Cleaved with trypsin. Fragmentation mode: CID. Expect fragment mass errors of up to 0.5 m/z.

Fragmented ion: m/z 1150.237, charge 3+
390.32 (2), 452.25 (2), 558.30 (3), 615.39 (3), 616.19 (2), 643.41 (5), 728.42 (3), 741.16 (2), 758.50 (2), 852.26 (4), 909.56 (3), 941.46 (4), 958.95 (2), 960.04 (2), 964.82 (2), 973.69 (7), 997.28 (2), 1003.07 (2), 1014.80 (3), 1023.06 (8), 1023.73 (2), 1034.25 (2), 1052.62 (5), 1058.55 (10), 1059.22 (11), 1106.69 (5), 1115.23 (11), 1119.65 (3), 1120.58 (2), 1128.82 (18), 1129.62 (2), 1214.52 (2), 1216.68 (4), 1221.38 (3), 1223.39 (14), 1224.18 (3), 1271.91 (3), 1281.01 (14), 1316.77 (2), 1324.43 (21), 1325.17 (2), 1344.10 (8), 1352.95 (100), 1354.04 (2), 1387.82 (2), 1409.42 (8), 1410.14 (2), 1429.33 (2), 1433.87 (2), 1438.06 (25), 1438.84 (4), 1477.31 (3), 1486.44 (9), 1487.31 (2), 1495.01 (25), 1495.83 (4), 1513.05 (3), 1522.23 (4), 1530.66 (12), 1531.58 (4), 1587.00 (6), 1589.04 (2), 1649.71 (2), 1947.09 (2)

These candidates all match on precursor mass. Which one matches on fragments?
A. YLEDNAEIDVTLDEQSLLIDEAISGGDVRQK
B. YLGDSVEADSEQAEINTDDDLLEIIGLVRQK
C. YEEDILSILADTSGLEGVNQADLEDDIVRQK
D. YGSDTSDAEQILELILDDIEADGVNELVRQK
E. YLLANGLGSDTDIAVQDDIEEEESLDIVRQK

E, sequence YLLANGLGSDTDIAVQDDIEEEESLDIVRQK.

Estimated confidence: 99%
Peak labels: 643.41 y5, 758.50 y6 +D, 1216.68 y10, 909.56 y15^2, 973.69 y16^2 +Q, 1023.06 y17^2 +V, 1115.23 y19^2 +IA, 1223.39 y21^2 +TD, 1324.43 y23^2 +SD, 1352.95 y24^2 +G, 1409.42 y25^2 +L, 1438.06 y26^2 +G, 958.95 y26^3, 1495.01 y27^2 +N, 1530.66 y28^2 +A, 1587.00 y29^2 +L, 390.32 b3 +YLL, 941.46 y8-NH3, 558.30 b5-NH3, 615.39 b6-NH3, 728.42 b7-NH3, 1316.77 b13-NH3, 1387.82 b14-NH3, 1058.55 y18^2 or y29^3, 1281.01 y22^2 or b24-H2O^2